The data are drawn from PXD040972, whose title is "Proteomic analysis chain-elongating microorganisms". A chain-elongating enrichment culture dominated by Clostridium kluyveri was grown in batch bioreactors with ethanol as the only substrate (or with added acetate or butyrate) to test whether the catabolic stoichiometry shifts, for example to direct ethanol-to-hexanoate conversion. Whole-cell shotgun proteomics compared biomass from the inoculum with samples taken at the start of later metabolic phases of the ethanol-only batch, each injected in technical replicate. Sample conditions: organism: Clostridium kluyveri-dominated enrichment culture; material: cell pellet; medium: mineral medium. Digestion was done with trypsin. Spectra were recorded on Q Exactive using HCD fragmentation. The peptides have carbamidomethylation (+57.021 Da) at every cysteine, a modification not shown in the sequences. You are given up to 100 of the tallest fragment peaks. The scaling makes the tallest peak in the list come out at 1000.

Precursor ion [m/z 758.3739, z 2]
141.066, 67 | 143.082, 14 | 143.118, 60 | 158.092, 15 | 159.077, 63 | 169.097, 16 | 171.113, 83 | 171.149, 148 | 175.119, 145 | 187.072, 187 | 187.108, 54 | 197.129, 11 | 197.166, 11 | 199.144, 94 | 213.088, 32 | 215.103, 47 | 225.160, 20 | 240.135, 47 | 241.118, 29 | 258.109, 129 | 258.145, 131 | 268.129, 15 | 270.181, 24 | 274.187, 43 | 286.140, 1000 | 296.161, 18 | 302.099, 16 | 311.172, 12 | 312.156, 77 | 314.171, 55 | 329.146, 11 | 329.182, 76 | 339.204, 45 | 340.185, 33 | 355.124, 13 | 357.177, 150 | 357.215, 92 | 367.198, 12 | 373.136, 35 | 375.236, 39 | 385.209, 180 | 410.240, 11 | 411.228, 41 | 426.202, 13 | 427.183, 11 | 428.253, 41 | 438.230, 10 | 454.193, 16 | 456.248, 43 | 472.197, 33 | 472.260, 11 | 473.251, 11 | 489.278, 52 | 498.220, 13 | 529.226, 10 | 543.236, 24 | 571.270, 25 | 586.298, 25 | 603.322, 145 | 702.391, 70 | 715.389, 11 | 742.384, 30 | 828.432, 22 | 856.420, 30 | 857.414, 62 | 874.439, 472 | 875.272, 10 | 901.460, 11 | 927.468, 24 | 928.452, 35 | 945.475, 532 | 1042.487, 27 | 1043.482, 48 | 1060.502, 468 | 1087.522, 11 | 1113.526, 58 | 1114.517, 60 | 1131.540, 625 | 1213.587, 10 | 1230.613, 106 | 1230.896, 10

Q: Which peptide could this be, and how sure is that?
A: ADVVADAN[Deamidated]GVNNTVR (0.95)

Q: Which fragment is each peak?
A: y1 +R at 175.119, y2 +V at 274.187, y3 +T at 375.236, y4 +N at 489.278, y5 +N at 603.322, y6 +V at 702.391, y8 +N[Deamidated]G at 874.439, y9 +A at 945.475, y10 +D at 1060.502, y11 +A at 1131.540, y12 +V at 1230.613, b2 +AD at 187.072, b3 +V at 286.140, b4 +V at 385.209, b5 +A at 456.248, b6 +D at 571.270, y1-17 at 158.092, y5-17 at 586.298, y7-17 at 742.384, y8-18 at 856.420, y8-17 at 857.414, y9-18 at 927.468, y9-17 at 928.452, y10-18 at 1042.487, y10-17 at 1043.482, y11-18 at 1113.526, y11-17 at 1114.517, y12-17 at 1213.587, b3-18 at 268.129, b4-18 at 367.198, a2 at 159.077, a3 at 258.145, a4 at 357.215, a5 at 428.253, internal-VA-28 at 143.118, internal-VA at 171.113, internal-VV-28 at 171.149, internal-DV-28 at 187.108, internal-VV at 199.144, internal-DV at 215.103, internal-ADA at 258.109, internal-VVA at 270.181, internal-DAN[Deamidated] at 302.099, internal-DVV at 314.171, internal-VADA at 357.177, internal-ADAN[Deamidated] at 373.136

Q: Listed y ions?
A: y1, y2, y3, y4, y5, y6, y8, y9, y10, y11 and y12.

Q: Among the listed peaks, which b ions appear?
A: b2, b3, b4, b5 and b6.